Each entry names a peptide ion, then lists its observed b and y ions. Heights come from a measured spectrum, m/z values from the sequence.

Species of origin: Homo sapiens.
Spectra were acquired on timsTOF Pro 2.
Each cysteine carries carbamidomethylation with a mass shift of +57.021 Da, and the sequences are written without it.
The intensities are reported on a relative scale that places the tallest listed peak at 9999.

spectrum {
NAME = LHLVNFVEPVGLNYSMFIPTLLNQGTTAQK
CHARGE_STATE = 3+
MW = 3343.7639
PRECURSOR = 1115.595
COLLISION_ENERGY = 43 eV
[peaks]
447.256 / 3281 y4
463.303 / 5419 b4
480.759 / 5727 y9^2
548.304 / 687 y5
605.325 / 6489 y6
636.351 / 6791 y12^2
659.880 / 5039 b12^2
692.893 / 6410 y13^2
724.414 / 3894 b6
733.384 / 4426 y7
766.428 / 6869 y14^2
798.433 / 7861 b14^2
823.482 / 3816 b7
841.949 / 9999 b15^2
847.427 / 6337 y8
875.464 / 4960 y16^2
907.469 / 5112 b16^2
952.525 / 4809 b8
960.511 / 4504 y9
981.003 / 5800 b17^2
1037.545 / 9008 b18^2
1073.595 / 8627 y10
1174.643 / 2824 y11
1197.130 / 5497 y22^2
1205.668 / 2900 b11
1249.679 / 7021 b22^2
1271.695 / 6410 y12
1306.701 / 2213 b23^2
1384.720 / 2749 y25^2
1384.779 / 3054 y13
}

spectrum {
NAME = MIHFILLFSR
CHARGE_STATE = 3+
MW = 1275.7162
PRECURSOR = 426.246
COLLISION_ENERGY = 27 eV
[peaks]
262.151 / 9999 y2
382.191 / 3935 b3
409.219 / 5903 y3
516.803 / 4646 y8^2
522.303 / 8197 y4
529.259 / 3442 b4
635.388 / 5029 y5
642.343 / 9018 b5
748.472 / 4426 y6
755.427 / 4536 b6
868.511 / 2350 b7
895.540 / 4480 y7
}

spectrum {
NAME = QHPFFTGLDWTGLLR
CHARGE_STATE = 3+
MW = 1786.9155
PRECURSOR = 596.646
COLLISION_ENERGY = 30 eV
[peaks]
458.309 / 8852 y4
559.356 / 5629 y5
657.314 / 6664 b5
745.436 / 9540 y6
815.383 / 6093 b7
860.462 / 9999 y7
}

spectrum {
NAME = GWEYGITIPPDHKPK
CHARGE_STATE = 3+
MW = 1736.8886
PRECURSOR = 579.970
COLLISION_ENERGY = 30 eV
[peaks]
244.108 / 6899 b2
373.151 / 5141 b3
409.730 / 7040 y7^2
516.795 / 9438 y9^2
683.380 / 9999 y12^2
721.399 / 6127 y6
807.367 / 6269 b7
818.452 / 6337 y7
931.536 / 3449 y8
1032.584 / 3520 y9
}

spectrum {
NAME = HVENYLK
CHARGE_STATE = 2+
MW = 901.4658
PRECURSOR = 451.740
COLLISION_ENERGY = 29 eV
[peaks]
237.135 / 9999 b2
366.177 / 7001 b3
423.260 / 4819 y3
480.220 / 9091 b4
537.303 / 6728 y4
643.283 / 7363 b5
666.346 / 6000 y5
756.367 / 6362 b6
765.414 / 7997 y6
}

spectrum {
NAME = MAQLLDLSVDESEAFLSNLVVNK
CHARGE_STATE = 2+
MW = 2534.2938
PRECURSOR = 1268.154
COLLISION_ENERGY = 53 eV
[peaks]
261.156 / 7035 y2
331.143 / 9999 b3
360.224 / 5761 y3
459.293 / 5507 y4
557.312 / 7118 b5
572.377 / 3982 y5
672.339 / 6357 b6
686.420 / 4831 y6
773.452 / 4660 y7
785.423 / 7035 b7
872.455 / 3899 b8
886.536 / 4067 y8
1033.604 / 6777 y9
1086.550 / 6611 b10
1104.641 / 3645 y10
1320.716 / 5932 y12
1502.704 / 2712 b14
}

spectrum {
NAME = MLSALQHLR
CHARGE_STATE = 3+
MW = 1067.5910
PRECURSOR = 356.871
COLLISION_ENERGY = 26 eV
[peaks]
288.203 / 6664 y2
333.706 / 9999 y5^2
412.741 / 9442 y7^2
425.262 / 8808 y3
553.320 / 5795 y4
666.405 / 3730 y5
737.442 / 9125 y6
824.474 / 4365 y7
}

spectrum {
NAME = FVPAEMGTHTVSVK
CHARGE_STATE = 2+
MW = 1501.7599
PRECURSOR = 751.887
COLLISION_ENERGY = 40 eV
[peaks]
246.181 / 4709 y2
247.144 / 7778 b2
333.213 / 2910 y3
344.197 / 3281 b3
432.282 / 9999 y4
533.329 / 3545 y5
544.277 / 1745 b5
670.388 / 2275 y6
675.317 / 5659 b6
771.436 / 2116 y7
828.457 / 7724 y8
833.386 / 2910 b8
959.498 / 7616 y9
1071.493 / 2169 b10
1088.541 / 1799 y10
1159.578 / 4550 y11
1256.630 / 4868 y12
1257.593 / 4550 b12
1356.662 / 2486 b13
}

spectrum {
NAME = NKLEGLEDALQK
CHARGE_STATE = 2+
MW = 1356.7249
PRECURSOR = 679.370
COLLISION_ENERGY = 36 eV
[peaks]
243.145 / 7094 b2
356.229 / 4355 b3
459.293 / 6933 y4
485.272 / 5966 b4
542.293 / 2043 b5
574.320 / 3117 y5
655.377 / 2741 b6
703.362 / 5483 y6
784.420 / 5214 b7
873.468 / 5966 y8
970.484 / 4087 b9
1002.510 / 9999 y9
1083.568 / 3064 b10
1115.594 / 4409 y10
1211.627 / 538 b11
}

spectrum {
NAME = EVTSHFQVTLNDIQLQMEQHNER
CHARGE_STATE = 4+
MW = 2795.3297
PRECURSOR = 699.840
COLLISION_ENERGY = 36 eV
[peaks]
406.686 / 9999 y6^2
418.204 / 4680 y3
536.235 / 4680 y8^2
555.263 / 6171 y4
656.807 / 6030 y10^2
683.322 / 5673 y5
701.325 / 4397 b6
713.349 / 4397 y11^2
770.862 / 6596 y12^2
812.365 / 5956 y6
827.884 / 7519 y13^2
829.384 / 4255 b7
863.444 / 3689 b15^2
884.426 / 3545 y14^2
927.473 / 3474 b16^2
928.452 / 6098 b8
934.950 / 8725 y15^2
943.405 / 7802 y7
1029.500 / 2837 b9
1071.464 / 6664 y8
1142.584 / 5317 b10
1184.548 / 3830 y9
1312.606 / 3618 y10
1425.690 / 1348 y11
}

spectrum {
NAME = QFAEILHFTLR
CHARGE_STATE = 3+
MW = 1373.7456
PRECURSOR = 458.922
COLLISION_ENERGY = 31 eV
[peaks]
288.203 / 4731 y2
337.193 / 2142 y5^2
347.171 / 2031 b3
389.251 / 3884 y3
393.735 / 2254 y6^2
450.277 / 3103 y7^2
514.798 / 2142 y8^2
536.319 / 6630 y4
544.282 / 2344 b9^2
550.317 / 2768 y9^2
589.298 / 1584 b5
673.378 / 9999 y5
786.462 / 4353 y6
899.546 / 3103 y7
1028.589 / 804 y8
1099.626 / 1027 y9
}

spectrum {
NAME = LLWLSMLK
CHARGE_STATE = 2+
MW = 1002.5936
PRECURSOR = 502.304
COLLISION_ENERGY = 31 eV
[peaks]
391.237 / 6025 y3
413.255 / 4167 b3
478.269 / 5512 y4
591.353 / 9999 y5
777.433 / 4294 y6
890.517 / 4294 y7
}